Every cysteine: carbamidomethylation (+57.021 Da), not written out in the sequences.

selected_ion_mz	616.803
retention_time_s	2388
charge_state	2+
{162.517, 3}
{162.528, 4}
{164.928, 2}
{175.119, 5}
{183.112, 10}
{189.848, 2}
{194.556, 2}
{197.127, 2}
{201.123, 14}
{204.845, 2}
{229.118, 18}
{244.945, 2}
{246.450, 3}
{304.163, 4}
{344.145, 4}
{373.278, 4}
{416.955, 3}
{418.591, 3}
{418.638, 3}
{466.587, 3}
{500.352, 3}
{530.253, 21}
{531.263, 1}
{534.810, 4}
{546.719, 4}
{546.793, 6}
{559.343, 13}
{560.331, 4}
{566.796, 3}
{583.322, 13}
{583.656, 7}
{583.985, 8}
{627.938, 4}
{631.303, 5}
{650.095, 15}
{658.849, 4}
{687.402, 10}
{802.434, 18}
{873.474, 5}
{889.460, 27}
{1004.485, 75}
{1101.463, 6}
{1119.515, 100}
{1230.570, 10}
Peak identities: 373.278 (y_3), 559.343 (y_5), 687.402 (y_6), 802.434 (y_7), 889.460 (y_8), 1004.485 (y_9), 1119.515 (y_10), 229.118 (b_2), 344.145 (b_3), 201.123 (a_2)
Plausible peptides:
* IDDSDQGELIK (99%)
PTMs: none; Calculated mass: 1231.5932 Da; Bonds covered: 7 of 10; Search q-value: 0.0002; Protein: Microtubule-associated protein 1B (LOC113076140, A0A6P6N644); Observed mass: 1231.591 Da

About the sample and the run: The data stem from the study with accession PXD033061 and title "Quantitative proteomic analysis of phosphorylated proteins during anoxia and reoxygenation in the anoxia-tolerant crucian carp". The sample was sourced from Carassius carassius. Digestion was done with trypsin. The instrument used was Q Exactive.